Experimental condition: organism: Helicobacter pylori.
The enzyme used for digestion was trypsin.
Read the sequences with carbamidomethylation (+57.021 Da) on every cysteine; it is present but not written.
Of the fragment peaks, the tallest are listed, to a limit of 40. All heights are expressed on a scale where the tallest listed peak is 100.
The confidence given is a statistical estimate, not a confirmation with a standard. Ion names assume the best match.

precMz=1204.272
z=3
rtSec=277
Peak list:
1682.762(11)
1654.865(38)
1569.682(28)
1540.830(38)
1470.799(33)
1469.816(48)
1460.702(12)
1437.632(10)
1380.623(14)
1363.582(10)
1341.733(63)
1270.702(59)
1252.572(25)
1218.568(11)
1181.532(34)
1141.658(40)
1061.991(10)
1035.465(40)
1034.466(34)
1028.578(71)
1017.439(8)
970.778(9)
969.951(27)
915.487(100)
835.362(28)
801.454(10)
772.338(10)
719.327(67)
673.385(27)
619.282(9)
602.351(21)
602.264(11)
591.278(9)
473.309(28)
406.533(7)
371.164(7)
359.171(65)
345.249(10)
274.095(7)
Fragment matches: 345.25 is y3, 473.31 is y4, 602.35 is y5, 673.39 is y6, 801.45 is y7, 915.49 is y8, 1028.58 is y9, 1141.66 is y10, 1270.70 is y11, 1341.73 is y12, 1469.82 is y13, 1540.83 is y14, 359.17 is FNP internal
Proposed peptides:
- LFNPYTDASFAQSMLANAQAQAEILNQAEQVVK, probability 90%
Elemental formula: C159H248N42O52S | Cleavages seen: 12 of 32 | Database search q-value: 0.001 | Protein match: Adhesin-binding fucosylated histo-blood group antigen (babB, Q7WV94) | Species: Helicobacter pylori | Precursor neutral mass: 3609.794 Da